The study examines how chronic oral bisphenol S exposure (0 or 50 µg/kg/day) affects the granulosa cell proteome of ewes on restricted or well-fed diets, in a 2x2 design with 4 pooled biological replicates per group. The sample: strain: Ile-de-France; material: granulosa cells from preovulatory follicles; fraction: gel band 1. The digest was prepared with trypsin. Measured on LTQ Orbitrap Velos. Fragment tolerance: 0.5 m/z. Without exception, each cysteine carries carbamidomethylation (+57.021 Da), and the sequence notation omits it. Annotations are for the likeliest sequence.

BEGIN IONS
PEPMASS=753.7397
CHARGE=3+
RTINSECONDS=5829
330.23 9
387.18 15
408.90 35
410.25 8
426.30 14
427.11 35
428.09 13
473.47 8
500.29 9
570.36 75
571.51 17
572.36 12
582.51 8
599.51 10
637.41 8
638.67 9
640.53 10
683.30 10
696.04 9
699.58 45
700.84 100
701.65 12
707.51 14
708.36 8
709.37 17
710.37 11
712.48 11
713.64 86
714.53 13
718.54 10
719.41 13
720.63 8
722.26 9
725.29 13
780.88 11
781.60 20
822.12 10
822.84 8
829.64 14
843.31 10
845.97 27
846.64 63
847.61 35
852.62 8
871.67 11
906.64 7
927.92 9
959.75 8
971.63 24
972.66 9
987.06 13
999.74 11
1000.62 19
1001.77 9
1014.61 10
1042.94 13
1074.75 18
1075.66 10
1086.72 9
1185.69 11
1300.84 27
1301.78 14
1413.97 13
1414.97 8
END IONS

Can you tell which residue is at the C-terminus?
Arginine, written R.

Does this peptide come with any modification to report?
Modifications to report: none.

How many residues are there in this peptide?
Residues: 19.

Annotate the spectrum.
* 473.47 = y4
* 570.36 = y5
* 571.51 = y5 isotope
* 582.51 = b5
* 699.58 = y6
* 707.51 = b12++
* 846.64 = y7
* 847.61 = y7 isotope
* 959.75 = y8
* 971.63 = b8
* 972.66 = b8 isotope
* 1074.75 = y9
* 1075.66 = y9 isotope
* 1086.72 = b9
* 1185.69 = b10
* 1300.84 = b11
* 1301.78 = b11 isotope
* 1413.97 = b12
* 1414.97 = b12 isotope

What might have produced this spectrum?
QLVQLFEIDVDIFEPQGIR
How sure: 99%

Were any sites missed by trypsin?
Zero.

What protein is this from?
Inter-alpha-trypsin inhibitor heavy chain 1 (ITIH1, A0AC11CK49), residues 182 to 200; the same sequence is also encoded elsewhere (other genes: 1).

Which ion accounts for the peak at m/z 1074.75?
That's y9 at m/z 1074.75, in other words the last 9 residues (DIFEPQGIR), charge 1+.